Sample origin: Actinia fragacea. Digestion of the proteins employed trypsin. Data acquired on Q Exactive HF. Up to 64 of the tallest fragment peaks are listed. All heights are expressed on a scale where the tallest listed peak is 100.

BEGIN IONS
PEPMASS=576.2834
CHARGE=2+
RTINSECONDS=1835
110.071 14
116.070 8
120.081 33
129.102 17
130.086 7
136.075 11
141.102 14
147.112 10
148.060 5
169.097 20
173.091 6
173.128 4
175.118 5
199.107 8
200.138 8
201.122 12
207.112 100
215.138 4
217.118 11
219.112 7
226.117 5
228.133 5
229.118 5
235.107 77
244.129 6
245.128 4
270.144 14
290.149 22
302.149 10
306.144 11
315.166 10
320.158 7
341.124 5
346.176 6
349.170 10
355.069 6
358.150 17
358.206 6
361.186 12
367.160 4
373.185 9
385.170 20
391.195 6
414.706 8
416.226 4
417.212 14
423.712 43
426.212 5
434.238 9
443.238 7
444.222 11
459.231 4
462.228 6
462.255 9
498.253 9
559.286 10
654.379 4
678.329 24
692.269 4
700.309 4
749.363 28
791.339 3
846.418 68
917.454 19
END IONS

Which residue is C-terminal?
Residue: lysine (K).

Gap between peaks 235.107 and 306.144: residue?
Observed 71.037, residue mass 71.037, matched to alanine (A).

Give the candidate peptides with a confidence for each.
SFAPATDISDK (prob. 99%)

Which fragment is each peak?
120.081 -> Imm-F; 129.102 -> y1-H2O+; 130.086 -> y1-NH3+; 141.102 -> internal AP-CO; 147.112 -> y1+; 169.097 -> internal AP; 173.091 -> internal AT; 173.128 -> internal IS-CO; 201.122 -> internal IS; 207.112 -> a2+; 219.112 -> internal FA; 229.118 -> internal DI; 235.107 -> b2+; 244.129 -> y2-H2O+; 270.144 -> internal PAT; 306.144 -> b3+; 349.170 -> y3+; 385.170 -> internal PATD; 414.706 -> y8-H2O++; 423.712 -> y8++; 459.231 -> y9++; 462.255 -> y4+; 498.253 -> internal PATDI; 678.329 -> y6+; 749.363 -> y7+; 846.418 -> y8+; 917.454 -> y9+

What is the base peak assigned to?
The ion observed at m/z 207.112 is a2+. It represents the first 2 residues (SF), charge 1+, minus CO.